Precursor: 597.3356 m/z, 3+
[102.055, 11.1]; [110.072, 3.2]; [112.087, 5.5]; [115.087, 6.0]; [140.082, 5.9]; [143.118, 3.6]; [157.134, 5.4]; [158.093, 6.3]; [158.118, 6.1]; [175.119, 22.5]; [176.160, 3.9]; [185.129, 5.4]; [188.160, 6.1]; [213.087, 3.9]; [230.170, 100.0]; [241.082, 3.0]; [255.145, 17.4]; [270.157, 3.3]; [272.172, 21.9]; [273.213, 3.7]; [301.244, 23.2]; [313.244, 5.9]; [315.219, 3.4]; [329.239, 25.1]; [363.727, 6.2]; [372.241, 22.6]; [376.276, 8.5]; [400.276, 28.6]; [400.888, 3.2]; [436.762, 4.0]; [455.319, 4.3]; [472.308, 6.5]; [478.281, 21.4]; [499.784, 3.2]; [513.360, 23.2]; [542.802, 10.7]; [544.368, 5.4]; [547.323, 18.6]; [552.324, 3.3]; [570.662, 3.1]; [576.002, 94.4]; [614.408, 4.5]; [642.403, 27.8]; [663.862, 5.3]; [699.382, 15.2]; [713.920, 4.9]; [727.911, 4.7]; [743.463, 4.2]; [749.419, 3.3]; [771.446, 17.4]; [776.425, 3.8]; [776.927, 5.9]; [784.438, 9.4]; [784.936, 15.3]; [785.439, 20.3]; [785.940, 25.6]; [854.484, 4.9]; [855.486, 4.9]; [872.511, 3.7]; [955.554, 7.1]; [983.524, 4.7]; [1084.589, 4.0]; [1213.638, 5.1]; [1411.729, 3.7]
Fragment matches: {"y1": 175.119, "y2": 272.172, "y3^2": 315.219, "y4^2": 372.241, "y5": 872.511, "y5^2": 436.762, "b1": 329.239, "b2": 400.276, "b3": 513.360, "b4": 642.403, "b5": 771.446, "y1-17": 158.093, "y2-17": 255.145, "y4-17^2": 363.727, "y5-17": 855.486, "y6-64": 955.554, "y7-64": 1084.589, "y8-64": 1213.638, "b6-64": 854.484, "b7-64": 983.524, "a1": 301.244, "a4": 614.408, "precursor-64^3": 576.002, "immonium E": 102.055, "immonium R-17": 112.087, "intact tag": 230.170}
Putative peptide: (+229.16)-VALEEM(+15.99)ENK(+229.16)PR
Match probability: 99%
Modifications: a TMT 6/10/11-plex tag on the N-terminus, oxidation on M6 and a TMT 6/10/11-plex tag on K9
Formula: C71[13C]8H134N18[15N]2O24S
Explained intensity: 64%
Bond coverage: 10 of 10
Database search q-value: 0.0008
Protein match: E3 ubiquitin-protein ligase UBR4 (Ubr4, A2AN08)
Precursor neutral mass: 1788.985 Da
Stretches of unproven order: none

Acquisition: Derived from Mus musculus. The protease here was trypsin. Peptides were fragmented with HCD and the spectra were recorded on Q Exactive.